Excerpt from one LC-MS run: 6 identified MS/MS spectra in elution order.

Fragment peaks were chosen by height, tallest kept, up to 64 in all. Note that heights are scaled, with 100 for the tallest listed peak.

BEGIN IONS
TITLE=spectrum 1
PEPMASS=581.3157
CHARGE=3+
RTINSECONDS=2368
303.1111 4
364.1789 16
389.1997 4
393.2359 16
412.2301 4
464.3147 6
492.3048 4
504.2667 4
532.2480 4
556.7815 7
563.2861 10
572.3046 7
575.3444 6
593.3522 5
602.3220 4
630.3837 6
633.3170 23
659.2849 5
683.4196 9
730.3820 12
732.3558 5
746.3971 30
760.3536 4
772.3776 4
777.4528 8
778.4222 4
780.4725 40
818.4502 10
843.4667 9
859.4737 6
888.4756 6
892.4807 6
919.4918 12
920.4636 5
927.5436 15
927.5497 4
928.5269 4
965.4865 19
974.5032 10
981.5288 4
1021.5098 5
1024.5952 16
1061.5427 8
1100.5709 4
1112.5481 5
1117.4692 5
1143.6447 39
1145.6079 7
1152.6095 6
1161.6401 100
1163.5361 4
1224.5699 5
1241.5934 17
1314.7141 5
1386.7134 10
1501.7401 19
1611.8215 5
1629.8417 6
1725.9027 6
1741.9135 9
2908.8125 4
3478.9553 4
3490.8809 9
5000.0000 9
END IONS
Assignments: 630.3837 is y6, 777.4528 is y7, 892.4807 is y8, 393.2359 is b3, 492.3048 is b4, 593.3522 is b5, 965.4865 is b8, 1112.5481 is b9, 556.7815 is b9^2+, 1241.5934 is b10, 575.3444 is b5-H2O, 1224.5699 is b10-NH3
Possible peptides:
  RVHVTQEDFELAVAK (prob. 0.99)
PTMs: none | Bonds covered: 7 of 14 | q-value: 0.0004 | Order taken from the database: R1-H3, Q6-E7, L11-K15
Likely also present: LKDFSATHLQELANR [z=3] - 730.3820 is y6, 843.4667 is y7, 1152.6095 is y10, 1386.7134 is y12, 1501.7401 is y13, 1629.8417 is y14

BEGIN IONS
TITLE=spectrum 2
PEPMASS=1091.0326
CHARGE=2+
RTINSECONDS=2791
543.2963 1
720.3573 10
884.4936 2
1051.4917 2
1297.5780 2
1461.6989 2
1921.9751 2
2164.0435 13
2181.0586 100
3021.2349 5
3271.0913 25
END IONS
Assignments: 720.3573 is y6, 1051.4917 is y9, 1297.5780 is y11, 1921.9751 is y17, 543.2963 is b5, 884.4936 is b8, 1461.6989 is b13, 2181.0586 is prec
Possible peptides:
  QMIVAVNKMDTTEPPYSEK (prob. 0.90)
PTMs: none | Bonds covered: 5 of 18 | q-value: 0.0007 | Order taken from the database: Q1-M2, I3-A5, V6-K8, M9-D10, T11-E13, P14-K19

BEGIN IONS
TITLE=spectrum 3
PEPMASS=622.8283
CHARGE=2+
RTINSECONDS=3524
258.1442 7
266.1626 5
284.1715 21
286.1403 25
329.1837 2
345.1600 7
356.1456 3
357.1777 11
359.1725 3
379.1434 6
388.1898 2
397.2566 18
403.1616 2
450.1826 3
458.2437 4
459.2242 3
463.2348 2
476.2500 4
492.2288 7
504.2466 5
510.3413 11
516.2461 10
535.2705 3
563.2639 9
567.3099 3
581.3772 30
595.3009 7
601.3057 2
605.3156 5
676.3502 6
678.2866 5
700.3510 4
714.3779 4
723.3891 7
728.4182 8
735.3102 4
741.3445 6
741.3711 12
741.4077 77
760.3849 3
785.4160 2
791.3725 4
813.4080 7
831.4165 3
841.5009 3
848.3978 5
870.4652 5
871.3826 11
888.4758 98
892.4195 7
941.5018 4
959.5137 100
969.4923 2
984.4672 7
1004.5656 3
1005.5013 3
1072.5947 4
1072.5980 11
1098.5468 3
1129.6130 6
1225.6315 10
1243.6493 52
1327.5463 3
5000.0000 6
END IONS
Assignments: 284.1715 is y2, 397.2566 is y3, 510.3413 is y4, 581.3772 is y5, 741.4077 is y6, 888.4758 is y7, 959.5137 is y8, 1072.5980 is y9, 1129.6130 is y10, 286.1403 is b3, 357.1777 is b4, 504.2466 is b5, 735.3102 is b7, 848.3978 is b8, 1098.5468 is b10, 266.1626 is y2-H2O, 258.1442 is a3, 329.1837 is a4, 476.2500 is a5, 345.1600 is C[Carbamidomethyl]AL internal, 379.1434 is AFC[Carbamidomethyl] internal, 450.1826 is AFC[Carbamidomethyl]A internal, 458.2437 is C[Carbamidomethyl]ALI internal, 492.2288 is LAFC[Carbamidomethyl] internal
Possible peptides:
  DGLAFC[Carbamidomethyl]ALIHK (prob. 0.99)
PTMs: carbamidomethylation on C6 | Bonds covered: 10 of 10 | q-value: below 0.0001 | Order taken from the database: none

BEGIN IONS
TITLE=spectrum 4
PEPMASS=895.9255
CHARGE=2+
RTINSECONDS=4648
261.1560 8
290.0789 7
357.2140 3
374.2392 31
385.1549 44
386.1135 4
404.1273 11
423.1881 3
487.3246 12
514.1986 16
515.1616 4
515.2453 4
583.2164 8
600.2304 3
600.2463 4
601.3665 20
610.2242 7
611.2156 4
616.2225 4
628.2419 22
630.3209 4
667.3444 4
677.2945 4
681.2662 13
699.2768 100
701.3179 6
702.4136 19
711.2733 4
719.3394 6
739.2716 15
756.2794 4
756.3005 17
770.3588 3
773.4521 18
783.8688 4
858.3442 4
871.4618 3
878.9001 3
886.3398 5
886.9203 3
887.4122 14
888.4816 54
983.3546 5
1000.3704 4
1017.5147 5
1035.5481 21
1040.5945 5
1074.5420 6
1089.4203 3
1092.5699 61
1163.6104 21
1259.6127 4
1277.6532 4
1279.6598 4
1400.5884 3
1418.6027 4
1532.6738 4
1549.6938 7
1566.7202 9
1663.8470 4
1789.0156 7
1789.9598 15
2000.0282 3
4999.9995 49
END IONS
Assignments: 261.1560 is y2, 374.2392 is y3, 487.3246 is y4, 601.3665 is y5, 702.4136 is y6, 773.4521 is y7, 888.4816 is y8, 1035.5481 is y9, 1092.5699 is y10, 1163.6104 is y11, 1277.6532 is y12, 1566.7202 is y14, 783.8688 is y14^2+, 385.1549 is b3, 514.1986 is b4, 628.2419 is b5, 699.2768 is b6, 756.3005 is b7, 1089.4203 is b10, 357.2140 is y3-NH3, 871.4618 is y8-NH3, 630.3209 is y12-H2O^2+, 1549.6938 is y14-NH3, 610.2242 is b5-H2O, 611.2156 is b5-NH3, 681.2662 is b6-H2O, 739.2716 is b7-NH3, 886.3398 is b8-NH3, 1400.5884 is b13-NH3, 600.2463 is a5, 886.9203 is prec-H2O^2+, 887.4122 is prec-NH3^2+, 290.0789 is C[Carbamidomethyl]E internal, 386.1135 is C[Carbamidomethyl]EN-H2O internal, 404.1273 is C[Carbamidomethyl]EN internal
Possible peptides:
  [Gln->pyro-Glu]-QLC[Carbamidomethyl]ENAGFDATNILNK (prob. 0.99)
PTMs: cyclisation to pyroglutamate on the N-terminus and carbamidomethylation on C3 | Bonds covered: 13 of 15 | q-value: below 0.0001 | Order taken from the database: Q1-L2, N15-K16

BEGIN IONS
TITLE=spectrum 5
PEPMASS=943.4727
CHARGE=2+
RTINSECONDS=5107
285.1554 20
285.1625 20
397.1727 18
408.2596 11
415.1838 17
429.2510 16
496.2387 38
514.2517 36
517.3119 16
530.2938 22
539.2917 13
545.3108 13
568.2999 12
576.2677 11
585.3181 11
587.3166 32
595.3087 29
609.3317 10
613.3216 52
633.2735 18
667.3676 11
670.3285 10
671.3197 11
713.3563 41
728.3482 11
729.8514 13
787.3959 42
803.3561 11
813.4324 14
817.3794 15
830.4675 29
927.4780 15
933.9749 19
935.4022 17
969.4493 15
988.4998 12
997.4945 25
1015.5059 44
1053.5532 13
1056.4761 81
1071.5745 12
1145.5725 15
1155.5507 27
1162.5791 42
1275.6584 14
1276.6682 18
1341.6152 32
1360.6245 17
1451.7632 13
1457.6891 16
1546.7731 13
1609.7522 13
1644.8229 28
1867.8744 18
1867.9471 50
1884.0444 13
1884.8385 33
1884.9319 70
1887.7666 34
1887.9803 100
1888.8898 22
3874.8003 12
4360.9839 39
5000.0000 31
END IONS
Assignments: 609.3317 is y5, 969.4493 is y8, 1056.4761 is y9, 1155.5507 is y10, 1341.6152 is y11, 671.3197 is y11^2+, 285.1554 is b3, 545.3108 is b5, 830.4675 is b7, 813.4324 is b7-NH3, 517.3119 is a5
Possible peptides:
  NIGIFWVSC[Carbamidomethyl]EAGTYIR (prob. 0.90)
PTMs: carbamidomethylation on C9 | Bonds covered: 6 of 15 | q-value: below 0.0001 | Order taken from the database: N1-G3, I4-F5, C9-A11, G12-R16

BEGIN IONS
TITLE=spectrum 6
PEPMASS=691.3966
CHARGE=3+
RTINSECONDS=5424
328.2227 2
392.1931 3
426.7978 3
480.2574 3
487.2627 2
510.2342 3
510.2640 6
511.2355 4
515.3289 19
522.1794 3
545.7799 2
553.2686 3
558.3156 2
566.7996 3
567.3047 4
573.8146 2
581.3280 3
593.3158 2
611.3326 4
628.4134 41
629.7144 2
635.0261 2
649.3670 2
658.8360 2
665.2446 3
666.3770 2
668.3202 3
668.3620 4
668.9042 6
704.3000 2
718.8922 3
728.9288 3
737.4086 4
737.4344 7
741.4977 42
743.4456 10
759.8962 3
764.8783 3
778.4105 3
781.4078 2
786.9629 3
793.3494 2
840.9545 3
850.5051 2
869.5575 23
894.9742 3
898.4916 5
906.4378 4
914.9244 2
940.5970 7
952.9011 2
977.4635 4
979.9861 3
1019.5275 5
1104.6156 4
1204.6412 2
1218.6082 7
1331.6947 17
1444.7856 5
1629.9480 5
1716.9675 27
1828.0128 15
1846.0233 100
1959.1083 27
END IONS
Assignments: 515.3289 is y4, 628.4134 is y5, 741.4977 is y6, 869.5575 is y7, 940.5970 is y8, 668.9042 is y12^2+, 737.4344 is y13^2+, 786.9629 is y14^2+, 1629.9480 is y15, 1716.9675 is y16, 1846.0233 is y17, 1959.1083 is y18, 1019.5275 is b10, 510.2640 is b10^2+, 566.7996 is b11^2+, 1331.6947 is b13, 1444.7856 is b14, 728.9288 is y13-NH3^2+, 1828.0128 is y17-H2O, 581.3280 is b6-H2O, 593.3158 is b12-H2O^2+, 328.2227 is a3
Possible peptides:
  LLESGVHPDALAQIIQVLR (prob. 0.90)
PTMs: none | Bonds covered: 13 of 18 | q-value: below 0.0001 | Order taken from the database: P8-A10, Q16-R19

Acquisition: The origin of the sample is Adineta vaga. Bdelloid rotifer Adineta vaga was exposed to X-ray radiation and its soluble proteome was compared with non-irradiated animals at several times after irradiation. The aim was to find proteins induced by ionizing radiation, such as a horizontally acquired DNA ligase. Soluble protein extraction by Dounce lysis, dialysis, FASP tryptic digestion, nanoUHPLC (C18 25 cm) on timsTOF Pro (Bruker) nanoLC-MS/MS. Conditions of this sample: material: whole animal soluble protein extract. Proteolysis: trypsin. Run on timsTOF Pro.